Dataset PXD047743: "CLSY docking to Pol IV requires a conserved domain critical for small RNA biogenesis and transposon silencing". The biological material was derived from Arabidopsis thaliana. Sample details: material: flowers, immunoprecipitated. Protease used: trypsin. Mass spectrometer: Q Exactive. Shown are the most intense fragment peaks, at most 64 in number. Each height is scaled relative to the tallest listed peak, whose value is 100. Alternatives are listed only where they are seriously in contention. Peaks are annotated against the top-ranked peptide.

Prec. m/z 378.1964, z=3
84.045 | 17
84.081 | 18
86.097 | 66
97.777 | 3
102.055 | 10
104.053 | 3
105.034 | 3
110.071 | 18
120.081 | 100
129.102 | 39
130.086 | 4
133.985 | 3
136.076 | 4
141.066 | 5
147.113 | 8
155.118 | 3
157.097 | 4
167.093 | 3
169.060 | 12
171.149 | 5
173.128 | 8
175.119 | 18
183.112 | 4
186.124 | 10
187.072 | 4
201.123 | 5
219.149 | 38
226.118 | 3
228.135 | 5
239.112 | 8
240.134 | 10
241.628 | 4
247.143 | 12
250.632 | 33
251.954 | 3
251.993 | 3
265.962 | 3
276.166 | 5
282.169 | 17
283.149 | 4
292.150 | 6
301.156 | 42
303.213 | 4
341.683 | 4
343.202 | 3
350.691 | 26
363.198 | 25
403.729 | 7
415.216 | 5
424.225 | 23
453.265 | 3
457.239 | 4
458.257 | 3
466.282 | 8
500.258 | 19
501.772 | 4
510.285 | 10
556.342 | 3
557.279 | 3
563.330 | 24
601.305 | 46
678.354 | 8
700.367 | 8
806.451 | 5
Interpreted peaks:
84.05: immonium E-H2O
102.06: a1+
110.07: immonium H
120.08: immonium F
129.10: int. GV-CO
157.10: int. GV
169.06: b2-H2O+
173.13: int. VT-CO
175.12: y1+
183.11: int. VT-H2O
187.07: b2+
201.12: int. VT
219.15: int. VF-CO
239.11: int. TH
241.63: y4-H2O++
247.14: int. VF
250.63: y4++
276.17: y2+
292.15: y5-H2O++
301.16: y5++
341.68: y6-H2O++
350.69: y6++
363.20: y3+
415.22: y7-H2O++
424.23: y7++
500.26: y4+
601.31: y5+
700.37: y6+
Best candidate: EGVFVTHSTR, high
Chemical formula: C49H77N15O16
Monoisotopic mass: 1131.5673 Da
Precursor error: +0.1 ppm
Share of listed intensity explained: 66%
Cleavages seen: 8 of 9
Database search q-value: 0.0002
Stretches of unproven order: E1-G2